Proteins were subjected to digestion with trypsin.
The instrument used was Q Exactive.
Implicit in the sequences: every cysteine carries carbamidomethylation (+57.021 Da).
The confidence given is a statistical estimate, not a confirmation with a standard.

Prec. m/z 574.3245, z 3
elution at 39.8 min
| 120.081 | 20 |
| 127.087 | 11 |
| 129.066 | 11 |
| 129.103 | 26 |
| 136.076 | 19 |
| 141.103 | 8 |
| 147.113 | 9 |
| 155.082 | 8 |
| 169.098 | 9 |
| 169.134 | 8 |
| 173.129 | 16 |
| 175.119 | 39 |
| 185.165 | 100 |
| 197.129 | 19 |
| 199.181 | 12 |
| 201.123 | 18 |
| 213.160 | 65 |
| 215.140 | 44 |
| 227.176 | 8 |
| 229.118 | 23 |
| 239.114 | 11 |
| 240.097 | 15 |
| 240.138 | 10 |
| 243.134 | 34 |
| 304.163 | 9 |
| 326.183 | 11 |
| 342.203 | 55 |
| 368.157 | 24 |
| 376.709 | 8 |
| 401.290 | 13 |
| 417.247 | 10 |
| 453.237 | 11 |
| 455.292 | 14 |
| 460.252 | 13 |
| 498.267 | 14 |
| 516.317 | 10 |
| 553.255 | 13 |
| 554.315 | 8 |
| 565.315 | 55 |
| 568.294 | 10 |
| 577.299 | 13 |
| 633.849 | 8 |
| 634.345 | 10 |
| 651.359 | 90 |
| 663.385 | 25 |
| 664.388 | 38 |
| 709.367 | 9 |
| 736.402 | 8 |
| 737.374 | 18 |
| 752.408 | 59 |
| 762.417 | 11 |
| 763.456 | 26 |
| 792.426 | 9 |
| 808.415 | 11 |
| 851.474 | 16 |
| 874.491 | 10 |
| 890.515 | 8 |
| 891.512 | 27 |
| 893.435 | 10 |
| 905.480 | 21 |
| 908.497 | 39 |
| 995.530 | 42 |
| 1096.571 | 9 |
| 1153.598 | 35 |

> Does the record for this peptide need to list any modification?
No modification to report.

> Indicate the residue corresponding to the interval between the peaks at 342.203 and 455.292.
Observed difference: 113.089. Matching residue: leucine or isoleucine (L/I). Residue mass: 113.084.

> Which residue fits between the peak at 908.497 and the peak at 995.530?
Measured gap 87.033 versus residue mass 87.032: a match to serine (S).

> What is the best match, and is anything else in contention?
1) IVELLGTSGVTPHLER (secure)

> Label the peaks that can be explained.
173.129: internal VT-CO, 175.119: y1, 185.165: a2, 199.181: internal LL-CO, 201.123: internal VT, 213.160: b2, 215.140: internal EL-CO, 227.176: internal LL, 229.118: internal VE, 243.134: internal EL, 304.163: y2, 326.183: y5^2+, 342.203: b3, 376.709: y6^2+, 417.247: y3, 455.292: b4, 498.267: y9^2+, 568.294: y11-H2O^2+, 577.299: y11^2+, 633.849: y12^2+, 634.345: y12^2+ 13C, 651.359: y5, 752.408: y6, 851.474: y7, 908.497: y8, 995.530: y9, 1096.571: y10, 1153.598: y11
Probably co-isolated: QQQVFDLIR, 2+, precursor 573.82. Ions: 401.290: y3, 516.317: y4, 663.385: y5, 890.515: y7